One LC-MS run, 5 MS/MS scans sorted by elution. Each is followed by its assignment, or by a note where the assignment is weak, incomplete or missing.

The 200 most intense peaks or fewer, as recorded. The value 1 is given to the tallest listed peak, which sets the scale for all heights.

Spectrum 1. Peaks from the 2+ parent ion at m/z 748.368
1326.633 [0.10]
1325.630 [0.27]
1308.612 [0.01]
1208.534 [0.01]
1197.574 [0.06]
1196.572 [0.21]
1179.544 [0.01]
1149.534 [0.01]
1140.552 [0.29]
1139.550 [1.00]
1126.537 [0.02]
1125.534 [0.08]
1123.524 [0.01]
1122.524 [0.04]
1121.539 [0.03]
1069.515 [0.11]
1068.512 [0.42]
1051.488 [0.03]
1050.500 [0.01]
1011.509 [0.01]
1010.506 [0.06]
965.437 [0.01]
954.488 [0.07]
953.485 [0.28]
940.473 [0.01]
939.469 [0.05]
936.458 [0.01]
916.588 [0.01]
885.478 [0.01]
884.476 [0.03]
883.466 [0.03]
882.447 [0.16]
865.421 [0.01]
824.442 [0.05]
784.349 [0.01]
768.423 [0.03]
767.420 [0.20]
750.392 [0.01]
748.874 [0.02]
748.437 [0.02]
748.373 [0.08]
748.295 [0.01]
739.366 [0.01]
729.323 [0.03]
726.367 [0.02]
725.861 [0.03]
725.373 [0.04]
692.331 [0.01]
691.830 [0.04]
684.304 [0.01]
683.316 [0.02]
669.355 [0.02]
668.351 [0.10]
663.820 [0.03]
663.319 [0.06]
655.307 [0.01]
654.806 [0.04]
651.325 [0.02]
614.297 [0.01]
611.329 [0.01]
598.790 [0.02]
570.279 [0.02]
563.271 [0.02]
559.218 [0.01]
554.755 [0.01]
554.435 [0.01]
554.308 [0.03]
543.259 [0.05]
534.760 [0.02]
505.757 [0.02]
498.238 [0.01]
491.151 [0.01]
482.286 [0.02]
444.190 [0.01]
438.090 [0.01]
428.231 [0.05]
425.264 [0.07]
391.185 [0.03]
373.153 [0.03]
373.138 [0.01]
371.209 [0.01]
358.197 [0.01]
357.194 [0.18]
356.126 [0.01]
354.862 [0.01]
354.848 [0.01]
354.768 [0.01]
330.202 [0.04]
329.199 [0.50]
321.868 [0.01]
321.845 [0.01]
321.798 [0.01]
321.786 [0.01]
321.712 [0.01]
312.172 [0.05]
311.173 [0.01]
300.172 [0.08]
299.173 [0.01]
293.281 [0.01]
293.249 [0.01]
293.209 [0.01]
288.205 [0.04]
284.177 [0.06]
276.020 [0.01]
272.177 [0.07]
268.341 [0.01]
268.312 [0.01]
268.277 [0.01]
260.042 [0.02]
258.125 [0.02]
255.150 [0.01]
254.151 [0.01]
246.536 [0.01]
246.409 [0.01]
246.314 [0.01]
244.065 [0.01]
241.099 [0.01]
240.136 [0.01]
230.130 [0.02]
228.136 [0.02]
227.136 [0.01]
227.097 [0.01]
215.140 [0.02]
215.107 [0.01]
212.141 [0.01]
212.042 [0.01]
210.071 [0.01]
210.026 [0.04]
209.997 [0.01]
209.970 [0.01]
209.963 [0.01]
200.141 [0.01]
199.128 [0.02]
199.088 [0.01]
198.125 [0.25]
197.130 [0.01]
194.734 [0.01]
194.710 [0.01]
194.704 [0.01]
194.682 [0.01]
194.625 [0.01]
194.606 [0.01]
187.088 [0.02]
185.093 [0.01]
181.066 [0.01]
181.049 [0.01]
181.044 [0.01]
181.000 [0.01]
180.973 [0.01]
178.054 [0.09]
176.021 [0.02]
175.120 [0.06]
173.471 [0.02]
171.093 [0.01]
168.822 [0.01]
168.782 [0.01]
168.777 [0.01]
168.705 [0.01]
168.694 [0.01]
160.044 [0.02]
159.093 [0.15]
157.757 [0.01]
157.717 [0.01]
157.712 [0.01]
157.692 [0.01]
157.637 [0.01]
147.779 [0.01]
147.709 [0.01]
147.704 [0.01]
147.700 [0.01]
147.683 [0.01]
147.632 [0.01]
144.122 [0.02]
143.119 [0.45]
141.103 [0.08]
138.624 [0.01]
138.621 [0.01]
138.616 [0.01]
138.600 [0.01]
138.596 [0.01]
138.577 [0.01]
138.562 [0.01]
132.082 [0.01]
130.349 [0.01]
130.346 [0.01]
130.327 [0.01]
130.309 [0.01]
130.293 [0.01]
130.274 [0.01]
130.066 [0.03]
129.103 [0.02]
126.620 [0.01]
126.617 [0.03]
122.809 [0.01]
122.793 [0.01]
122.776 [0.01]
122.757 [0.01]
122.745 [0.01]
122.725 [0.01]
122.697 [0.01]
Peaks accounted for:
175.120	y1 +R
288.205	y2 +L
425.264	y3 +H
554.308	y4 +E
668.351	y5 +N
767.420	y6 +V
882.447	y7 +D
953.485	y8 +A
1068.512	y9 +D
534.760	y9^2
1139.550	y10 +A
570.279	y10^2
1325.630	y11 +W
663.319	y11^2
357.194	b2 +(cam)-LW
428.231	b3 +A
543.259	b4 +D
614.297	b5 +A
729.323	b6 +D
1208.534	b10
651.325	y5-NH3
750.392	y6-NH3
865.421	y7-NH3
936.458	y8-NH3
1050.500	y9-H2O
1051.488	y9-NH3
1121.539	y10-H2O
1122.524	y10-NH3
1308.612	y11-NH3
654.806	y11-NH3^2
143.119	a1
329.199	a2
739.366	precursor-H2O^2
748.373	precursor^2
230.130	internal-WA-CO
258.125	internal-WA
373.138	internal-ADAD
373.153	internal-WAD
444.190	internal-WADA
159.093	imm W
144.122	a1+i
330.202	a2+i
358.197	b2+i
655.307	y11-NH3^2+i
663.820	y11^2+i
669.355	y5+i
748.874	precursor^2+i
768.423	y6+i
954.488	y8+i
1069.515	y9+i
1123.524	y10-NH3+i
1140.552	y10+i
1326.633	y11+i
Proposed peptides: {"(cam)-LWADADVNEHLR": 0.80, "another sequence or form": 0.20}

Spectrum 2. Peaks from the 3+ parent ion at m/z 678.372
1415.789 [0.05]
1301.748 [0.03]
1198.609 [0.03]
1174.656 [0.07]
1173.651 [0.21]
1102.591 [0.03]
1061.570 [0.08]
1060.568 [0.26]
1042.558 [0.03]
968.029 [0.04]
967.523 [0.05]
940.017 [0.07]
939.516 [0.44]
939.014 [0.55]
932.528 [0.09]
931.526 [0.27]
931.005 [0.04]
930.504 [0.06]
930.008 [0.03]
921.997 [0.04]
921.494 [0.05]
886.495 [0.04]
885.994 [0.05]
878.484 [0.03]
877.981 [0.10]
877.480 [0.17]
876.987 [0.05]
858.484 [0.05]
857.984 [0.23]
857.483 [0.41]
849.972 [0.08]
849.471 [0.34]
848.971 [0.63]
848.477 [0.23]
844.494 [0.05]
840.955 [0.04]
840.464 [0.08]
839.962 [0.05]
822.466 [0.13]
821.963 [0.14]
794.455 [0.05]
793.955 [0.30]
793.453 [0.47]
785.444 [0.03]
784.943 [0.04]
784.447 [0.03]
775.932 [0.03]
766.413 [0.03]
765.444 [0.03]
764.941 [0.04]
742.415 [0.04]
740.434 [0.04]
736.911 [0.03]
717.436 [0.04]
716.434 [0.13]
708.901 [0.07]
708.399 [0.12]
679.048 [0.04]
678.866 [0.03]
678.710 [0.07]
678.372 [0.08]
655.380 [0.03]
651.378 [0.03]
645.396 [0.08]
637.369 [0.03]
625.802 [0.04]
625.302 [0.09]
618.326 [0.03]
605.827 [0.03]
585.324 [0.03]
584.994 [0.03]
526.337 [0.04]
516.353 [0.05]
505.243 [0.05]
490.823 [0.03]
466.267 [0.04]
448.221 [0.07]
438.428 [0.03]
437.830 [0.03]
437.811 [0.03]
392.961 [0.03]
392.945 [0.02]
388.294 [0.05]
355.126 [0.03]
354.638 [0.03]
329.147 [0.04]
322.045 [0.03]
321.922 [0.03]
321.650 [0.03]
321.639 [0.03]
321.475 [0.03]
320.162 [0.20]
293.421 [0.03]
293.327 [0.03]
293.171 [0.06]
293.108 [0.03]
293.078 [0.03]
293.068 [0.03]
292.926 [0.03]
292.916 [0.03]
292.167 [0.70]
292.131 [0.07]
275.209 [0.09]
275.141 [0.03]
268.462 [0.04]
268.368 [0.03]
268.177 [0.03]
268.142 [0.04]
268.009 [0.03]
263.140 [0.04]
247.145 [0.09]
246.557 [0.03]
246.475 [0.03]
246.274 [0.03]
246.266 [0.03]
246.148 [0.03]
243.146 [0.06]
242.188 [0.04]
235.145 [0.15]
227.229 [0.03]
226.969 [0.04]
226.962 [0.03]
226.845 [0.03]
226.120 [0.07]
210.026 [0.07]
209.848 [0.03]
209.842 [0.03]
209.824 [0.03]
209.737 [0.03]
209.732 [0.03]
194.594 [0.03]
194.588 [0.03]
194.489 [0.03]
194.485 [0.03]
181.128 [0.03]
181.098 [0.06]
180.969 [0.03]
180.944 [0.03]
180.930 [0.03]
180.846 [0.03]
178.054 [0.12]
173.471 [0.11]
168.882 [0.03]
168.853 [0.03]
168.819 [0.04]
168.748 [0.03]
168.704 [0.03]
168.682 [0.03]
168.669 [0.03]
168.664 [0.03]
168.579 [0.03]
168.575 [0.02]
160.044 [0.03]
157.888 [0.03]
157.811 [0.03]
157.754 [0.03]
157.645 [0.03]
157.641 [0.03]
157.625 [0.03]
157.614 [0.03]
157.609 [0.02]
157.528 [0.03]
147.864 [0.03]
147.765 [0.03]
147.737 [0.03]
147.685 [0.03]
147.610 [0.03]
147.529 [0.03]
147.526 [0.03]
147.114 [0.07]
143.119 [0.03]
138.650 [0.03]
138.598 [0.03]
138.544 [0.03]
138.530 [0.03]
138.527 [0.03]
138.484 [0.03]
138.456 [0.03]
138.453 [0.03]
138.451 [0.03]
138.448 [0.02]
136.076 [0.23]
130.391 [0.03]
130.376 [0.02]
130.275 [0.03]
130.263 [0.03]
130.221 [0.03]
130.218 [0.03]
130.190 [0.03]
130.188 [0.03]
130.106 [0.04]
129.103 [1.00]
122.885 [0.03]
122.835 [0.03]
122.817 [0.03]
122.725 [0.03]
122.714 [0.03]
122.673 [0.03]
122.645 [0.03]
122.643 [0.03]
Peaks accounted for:
147.114	y1 +K
275.209	y2 +K
388.294	y3 +L
516.353	y4 +Q
645.396	y5 +E
716.434	y6 +A
844.494	y7 +Q
931.526	y8 +S
466.267	y8^2
1060.568	y9 +E
1173.651	y10 +L
1301.748	y11 +K
651.378	y11^2
1415.789	y12 +N
708.399	y12^2
764.941	y13^2 +I
793.453	y14^2 +G
857.483	y15^2 +Q
939.014	y16^2 +Y
320.162	b2 +(cam)-VY
448.221	b3 +Q
505.243	b4 +G
618.326	b5 +I
1102.591	b9
1042.558	y9-H2O
784.447	y14-H2O^2
784.943	y14-NH3^2
848.477	y15-H2O^2
848.971	y15-NH3^2
930.008	y16-H2O^2
930.504	y16-NH3^2
129.103	a1
292.167	a2
678.372	precursor^3
242.188	internal-KL
243.146	internal-NK
292.131	internal-YQ
329.147	internal-QAE
136.076	imm Y
130.106	a1+i
678.710	precursor^3+i
679.048	precursor^3+2i
708.901	y12^2+i
717.436	y6+i
765.444	y13^2+i
785.444	y14-NH3^2+i
793.955	y14^2+i
794.455	y14^2+2i
849.471	y15-NH3^2+i
849.972	y15-NH3^2+2i
857.984	y15^2+i
858.484	y15^2+2i
931.005	y16-NH3^2+i
932.528	y8+i
939.516	y16^2+i
940.017	y16^2+2i
1061.570	y9+i
1174.656	y10+i
Proposed peptides: {"(cam)-VYQGINKLESQAEQLKK": 0.70, "another sequence or form": 0.30}

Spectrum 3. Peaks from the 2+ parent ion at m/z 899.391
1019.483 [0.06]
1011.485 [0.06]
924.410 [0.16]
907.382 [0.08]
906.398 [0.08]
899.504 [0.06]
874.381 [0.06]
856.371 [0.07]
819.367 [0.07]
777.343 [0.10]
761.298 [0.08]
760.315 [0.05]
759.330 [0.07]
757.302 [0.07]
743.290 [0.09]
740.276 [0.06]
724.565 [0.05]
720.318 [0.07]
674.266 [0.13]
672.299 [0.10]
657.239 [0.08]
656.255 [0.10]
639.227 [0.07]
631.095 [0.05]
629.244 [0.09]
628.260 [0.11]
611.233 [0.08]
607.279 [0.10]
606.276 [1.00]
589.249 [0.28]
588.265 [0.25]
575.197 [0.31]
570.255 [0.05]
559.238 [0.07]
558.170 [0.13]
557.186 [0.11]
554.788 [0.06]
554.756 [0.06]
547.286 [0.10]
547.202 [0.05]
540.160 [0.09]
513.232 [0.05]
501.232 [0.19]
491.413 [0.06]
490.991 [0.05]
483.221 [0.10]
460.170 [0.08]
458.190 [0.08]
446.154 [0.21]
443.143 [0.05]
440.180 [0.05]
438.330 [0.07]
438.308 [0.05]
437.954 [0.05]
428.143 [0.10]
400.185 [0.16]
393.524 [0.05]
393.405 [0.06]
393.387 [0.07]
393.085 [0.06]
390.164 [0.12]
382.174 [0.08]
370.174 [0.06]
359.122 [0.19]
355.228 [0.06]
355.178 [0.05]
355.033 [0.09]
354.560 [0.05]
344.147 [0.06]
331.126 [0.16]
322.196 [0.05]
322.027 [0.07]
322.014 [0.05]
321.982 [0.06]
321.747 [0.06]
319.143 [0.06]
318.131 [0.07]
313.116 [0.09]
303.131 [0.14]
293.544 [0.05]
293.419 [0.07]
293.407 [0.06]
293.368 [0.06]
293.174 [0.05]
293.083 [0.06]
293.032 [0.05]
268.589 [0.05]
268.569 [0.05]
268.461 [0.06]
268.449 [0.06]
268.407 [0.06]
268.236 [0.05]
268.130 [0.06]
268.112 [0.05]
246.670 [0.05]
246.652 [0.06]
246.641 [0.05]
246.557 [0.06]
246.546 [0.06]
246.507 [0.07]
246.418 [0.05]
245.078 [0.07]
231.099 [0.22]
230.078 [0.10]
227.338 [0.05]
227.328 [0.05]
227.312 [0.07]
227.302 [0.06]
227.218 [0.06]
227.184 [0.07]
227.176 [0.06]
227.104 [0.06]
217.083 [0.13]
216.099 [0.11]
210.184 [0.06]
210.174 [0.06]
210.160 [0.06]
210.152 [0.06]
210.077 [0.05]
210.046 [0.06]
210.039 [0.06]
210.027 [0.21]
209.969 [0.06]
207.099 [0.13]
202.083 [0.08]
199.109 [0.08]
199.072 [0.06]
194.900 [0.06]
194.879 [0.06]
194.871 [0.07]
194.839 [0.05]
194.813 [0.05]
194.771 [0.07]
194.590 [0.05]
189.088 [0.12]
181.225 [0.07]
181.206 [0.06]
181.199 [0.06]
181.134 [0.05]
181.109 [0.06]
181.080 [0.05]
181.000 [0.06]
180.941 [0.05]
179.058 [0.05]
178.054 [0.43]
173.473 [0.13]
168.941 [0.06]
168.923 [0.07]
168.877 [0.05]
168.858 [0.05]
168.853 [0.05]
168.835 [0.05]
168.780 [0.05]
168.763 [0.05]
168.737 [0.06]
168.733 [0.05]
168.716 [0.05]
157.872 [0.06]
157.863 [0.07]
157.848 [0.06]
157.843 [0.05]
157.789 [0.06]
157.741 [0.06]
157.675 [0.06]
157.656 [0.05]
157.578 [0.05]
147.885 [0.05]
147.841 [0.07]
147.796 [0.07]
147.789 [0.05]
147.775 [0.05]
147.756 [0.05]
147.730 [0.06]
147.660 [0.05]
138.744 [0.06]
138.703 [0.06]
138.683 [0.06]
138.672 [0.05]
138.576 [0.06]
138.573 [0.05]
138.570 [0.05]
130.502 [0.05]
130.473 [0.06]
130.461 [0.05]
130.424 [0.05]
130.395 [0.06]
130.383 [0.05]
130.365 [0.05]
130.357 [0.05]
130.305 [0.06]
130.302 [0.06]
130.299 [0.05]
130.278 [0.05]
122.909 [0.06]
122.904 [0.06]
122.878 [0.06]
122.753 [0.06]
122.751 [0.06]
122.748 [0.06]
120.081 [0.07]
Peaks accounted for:
207.099	y2 +TS
606.276	y6
720.318	y7 +N
777.343	y8 +G
924.410	y9 +F
217.083	b2 +DT
331.126	b3 +N
446.154	b4 +D
575.197	b5 +E
674.266	b6 +V
761.298	b7 +S
874.381	b8 +L
390.164	y4-H2O
588.265	y6-H2O
589.249	y6-NH3
759.330	y8-H2O
760.315	y8-NH3
906.398	y9-H2O
907.382	y9-NH3
1019.483	y10-H2O
199.072	b2-H2O
313.116	b3-H2O
428.143	b4-H2O
557.186	b5-H2O
558.170	b5-NH3
656.255	b6-H2O
657.239	b6-NH3
743.290	b7-H2O
856.371	b8-H2O
189.088	a2
303.131	a3
547.202	a5
199.109	internal-PT
202.083	internal-SN
216.099	internal-TN
230.078	internal-ND
245.078	internal-DE
319.143	internal-FGN
344.147	internal-DEV
359.122	internal-NDE
370.174	internal-GNPT
400.185	internal-NPTS
458.190	internal-NDEV
460.170	internal-TNDE
501.232	internal-PTSNT
120.081	imm F
607.279	y6+i
Proposed peptides: {"DTNDEVSLFGNPTSNTS": 0.99}

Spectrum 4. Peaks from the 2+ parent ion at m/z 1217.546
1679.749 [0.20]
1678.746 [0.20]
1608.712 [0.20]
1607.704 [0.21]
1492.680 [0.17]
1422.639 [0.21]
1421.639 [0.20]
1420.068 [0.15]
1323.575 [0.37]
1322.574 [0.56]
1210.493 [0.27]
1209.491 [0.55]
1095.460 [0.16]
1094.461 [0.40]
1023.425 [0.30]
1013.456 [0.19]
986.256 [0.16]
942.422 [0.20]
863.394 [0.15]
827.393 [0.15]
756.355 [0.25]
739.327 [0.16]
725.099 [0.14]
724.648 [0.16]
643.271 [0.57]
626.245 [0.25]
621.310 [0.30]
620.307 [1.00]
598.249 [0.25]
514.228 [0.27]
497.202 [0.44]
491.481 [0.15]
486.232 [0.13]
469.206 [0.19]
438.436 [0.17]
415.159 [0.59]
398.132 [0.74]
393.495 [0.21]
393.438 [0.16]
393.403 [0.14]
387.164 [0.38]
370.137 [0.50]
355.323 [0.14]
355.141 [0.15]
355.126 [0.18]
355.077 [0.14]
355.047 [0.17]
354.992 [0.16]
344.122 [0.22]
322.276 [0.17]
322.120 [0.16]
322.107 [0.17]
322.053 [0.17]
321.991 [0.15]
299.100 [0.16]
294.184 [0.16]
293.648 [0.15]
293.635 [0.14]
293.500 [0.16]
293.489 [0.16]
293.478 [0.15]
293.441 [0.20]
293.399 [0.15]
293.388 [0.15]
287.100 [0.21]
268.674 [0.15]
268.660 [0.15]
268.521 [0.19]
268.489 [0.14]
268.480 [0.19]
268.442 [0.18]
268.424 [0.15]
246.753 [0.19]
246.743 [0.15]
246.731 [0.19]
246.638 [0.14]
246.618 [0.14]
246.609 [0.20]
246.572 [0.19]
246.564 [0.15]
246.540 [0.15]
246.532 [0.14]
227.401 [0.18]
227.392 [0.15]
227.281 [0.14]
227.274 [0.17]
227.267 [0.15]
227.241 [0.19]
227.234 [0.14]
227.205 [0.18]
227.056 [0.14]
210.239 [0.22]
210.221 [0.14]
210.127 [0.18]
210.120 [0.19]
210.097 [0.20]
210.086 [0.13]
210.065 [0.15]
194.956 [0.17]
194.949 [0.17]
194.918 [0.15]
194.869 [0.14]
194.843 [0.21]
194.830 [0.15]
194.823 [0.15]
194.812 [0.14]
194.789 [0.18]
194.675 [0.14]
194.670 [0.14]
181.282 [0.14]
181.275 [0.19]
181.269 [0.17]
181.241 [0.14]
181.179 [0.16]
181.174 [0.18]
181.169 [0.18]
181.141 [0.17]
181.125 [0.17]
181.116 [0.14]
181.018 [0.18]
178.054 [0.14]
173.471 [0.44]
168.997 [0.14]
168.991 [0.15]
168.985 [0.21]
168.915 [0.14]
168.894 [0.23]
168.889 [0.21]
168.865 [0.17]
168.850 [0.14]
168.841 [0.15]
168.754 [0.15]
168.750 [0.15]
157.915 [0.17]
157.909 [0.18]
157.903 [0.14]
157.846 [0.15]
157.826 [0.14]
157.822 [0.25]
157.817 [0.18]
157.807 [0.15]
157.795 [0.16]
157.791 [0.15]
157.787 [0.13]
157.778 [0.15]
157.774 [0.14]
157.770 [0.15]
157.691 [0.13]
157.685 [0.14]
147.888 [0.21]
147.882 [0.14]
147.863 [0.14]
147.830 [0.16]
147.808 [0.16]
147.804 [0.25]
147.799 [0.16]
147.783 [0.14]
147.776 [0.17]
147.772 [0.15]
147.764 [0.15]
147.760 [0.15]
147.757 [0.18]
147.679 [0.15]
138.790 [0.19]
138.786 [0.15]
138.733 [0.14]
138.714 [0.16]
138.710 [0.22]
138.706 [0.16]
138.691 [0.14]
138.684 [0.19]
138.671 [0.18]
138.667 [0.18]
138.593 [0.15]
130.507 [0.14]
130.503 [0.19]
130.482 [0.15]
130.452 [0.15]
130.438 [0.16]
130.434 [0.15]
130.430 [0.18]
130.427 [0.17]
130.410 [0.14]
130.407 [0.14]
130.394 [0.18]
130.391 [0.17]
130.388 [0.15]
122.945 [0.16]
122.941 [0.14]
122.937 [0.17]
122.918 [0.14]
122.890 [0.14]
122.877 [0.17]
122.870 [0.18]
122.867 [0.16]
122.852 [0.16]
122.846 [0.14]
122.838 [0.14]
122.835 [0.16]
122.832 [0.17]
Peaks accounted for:
294.184	y2 +FK
620.307	y5 +PND
863.394	y7 +NE
1023.425	y8 +C(cam)
1094.461	y9 +A
1209.491	y10 +D
1322.574	y11 +I
1421.639	y12 +V
1492.680	y13 +A
1607.704	y14 +D
1678.746	y15 +A
287.100	b3 +(cam)-GGD
344.122	b4 +G
415.159	b5 +A
514.228	b6 +V
643.271	b7 +E
756.355	b8 +L
827.393	b9 +A
942.422	b10 +D
1013.456	b11 +A
387.164	a5
486.232	a6
621.310	y5+i
1095.460	y9+i
1210.493	y10+i
1323.575	y11+i
1422.639	y12+i
1608.712	y14+i
1679.749	y15+i
Proposed peptides: {"(cam)-GGDGAVELADAVIDAC(cam)NEPNDFK": 0.75, "another sequence or form": 0.25}

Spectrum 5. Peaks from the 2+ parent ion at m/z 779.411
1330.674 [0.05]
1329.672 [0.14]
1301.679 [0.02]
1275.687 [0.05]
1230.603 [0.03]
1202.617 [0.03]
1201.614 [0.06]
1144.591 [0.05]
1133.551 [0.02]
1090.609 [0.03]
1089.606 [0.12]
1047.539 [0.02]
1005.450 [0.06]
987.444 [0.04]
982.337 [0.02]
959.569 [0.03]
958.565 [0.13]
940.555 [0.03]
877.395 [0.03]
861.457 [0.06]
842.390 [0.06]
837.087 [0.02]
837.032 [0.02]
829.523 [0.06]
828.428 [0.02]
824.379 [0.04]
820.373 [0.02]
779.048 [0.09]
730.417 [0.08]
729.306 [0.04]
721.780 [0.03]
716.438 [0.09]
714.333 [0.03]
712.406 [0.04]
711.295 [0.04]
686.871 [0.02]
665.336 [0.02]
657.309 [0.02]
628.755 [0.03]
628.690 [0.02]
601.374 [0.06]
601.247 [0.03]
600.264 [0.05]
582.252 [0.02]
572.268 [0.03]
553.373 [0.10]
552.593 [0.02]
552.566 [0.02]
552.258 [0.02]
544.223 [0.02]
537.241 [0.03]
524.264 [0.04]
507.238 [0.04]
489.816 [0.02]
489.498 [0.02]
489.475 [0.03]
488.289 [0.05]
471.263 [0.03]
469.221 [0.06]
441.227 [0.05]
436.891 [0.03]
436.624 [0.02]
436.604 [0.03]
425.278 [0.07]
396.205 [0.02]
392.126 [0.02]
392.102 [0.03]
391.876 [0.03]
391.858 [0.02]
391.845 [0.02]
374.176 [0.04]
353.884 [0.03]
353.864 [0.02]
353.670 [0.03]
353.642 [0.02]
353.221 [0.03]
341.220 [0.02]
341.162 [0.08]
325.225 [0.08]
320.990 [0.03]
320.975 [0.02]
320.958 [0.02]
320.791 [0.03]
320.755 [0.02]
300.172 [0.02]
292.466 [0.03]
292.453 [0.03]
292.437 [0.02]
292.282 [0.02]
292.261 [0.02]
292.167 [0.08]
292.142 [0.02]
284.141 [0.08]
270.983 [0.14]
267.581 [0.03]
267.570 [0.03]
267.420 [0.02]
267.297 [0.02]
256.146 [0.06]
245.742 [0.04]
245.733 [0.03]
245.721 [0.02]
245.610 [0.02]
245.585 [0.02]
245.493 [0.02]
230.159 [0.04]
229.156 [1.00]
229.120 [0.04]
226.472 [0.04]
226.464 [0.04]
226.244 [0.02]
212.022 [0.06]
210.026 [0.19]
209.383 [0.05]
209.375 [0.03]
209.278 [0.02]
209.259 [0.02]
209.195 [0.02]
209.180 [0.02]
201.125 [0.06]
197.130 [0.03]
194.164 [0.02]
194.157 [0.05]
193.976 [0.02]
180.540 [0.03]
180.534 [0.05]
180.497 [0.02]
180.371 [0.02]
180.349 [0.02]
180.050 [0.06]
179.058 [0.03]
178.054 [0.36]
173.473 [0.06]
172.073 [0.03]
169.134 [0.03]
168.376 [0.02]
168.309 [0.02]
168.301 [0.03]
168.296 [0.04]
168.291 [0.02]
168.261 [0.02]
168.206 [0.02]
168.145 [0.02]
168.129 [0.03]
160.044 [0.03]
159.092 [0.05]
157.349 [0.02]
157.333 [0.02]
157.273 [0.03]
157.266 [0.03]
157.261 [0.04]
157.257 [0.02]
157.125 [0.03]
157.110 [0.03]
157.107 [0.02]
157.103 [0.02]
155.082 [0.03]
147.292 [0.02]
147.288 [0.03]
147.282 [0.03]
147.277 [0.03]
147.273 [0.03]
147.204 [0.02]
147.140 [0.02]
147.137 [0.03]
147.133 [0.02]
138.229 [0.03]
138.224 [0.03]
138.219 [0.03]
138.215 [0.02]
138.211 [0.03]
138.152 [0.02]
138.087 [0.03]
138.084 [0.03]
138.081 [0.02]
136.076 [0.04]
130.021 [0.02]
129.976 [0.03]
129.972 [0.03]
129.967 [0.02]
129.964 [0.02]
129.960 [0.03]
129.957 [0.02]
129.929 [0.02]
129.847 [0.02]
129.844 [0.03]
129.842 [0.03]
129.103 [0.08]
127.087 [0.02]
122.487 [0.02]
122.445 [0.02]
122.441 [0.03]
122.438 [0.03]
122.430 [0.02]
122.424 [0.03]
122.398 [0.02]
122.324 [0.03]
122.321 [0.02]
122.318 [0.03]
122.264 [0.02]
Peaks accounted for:
229.156	y2 +PL
425.278	y4 +PV
553.373	y5 +K
716.438	y6 +Y
829.523	y7 +L
958.565	y8 +E
1089.606	y9 +M
1275.687	y10 +W
686.871	y11^2 +P
469.221	b5
600.264	b6 +M
729.306	b7 +E
842.390	b8 +L
1005.450	b9 +Y
1133.551	b10 +K
1230.603	b11 +P
1329.672	b12 +V
665.336	b12^2
940.555	y8-H2O
582.252	b6-H2O
711.295	b7-H2O
824.379	b8-H2O
987.444	b9-H2O
441.227	a5
572.268	a6
1301.679	a12
325.225	internal-KPV
341.162	internal-GPW
374.176	internal-MEL
488.289	internal-YKPV
537.241	internal-MELY
544.223	internal-PWME
657.309	internal-PWMEL
820.373	internal-PWMELY
136.076	imm Y
159.092	imm W
230.159	y2+i
959.569	y8+i
1090.609	y9+i
1330.674	b12+i
Proposed peptides: {"GAGPWMELYKPVPL": 0.99}

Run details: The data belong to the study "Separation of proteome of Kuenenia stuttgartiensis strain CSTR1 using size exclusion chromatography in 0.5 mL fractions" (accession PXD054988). The sample is from Candidatus Kuenenia stuttgartensis. Sample details: run type: fraction series; strain: CSTR1; material: cell extract; extract: size exclusion fraction F4 (0.5 mL); fraction: F4. Digested with trypsin. The measurements used Orbitrap Fusion as the mass spectrometer and HCD for fragmentation.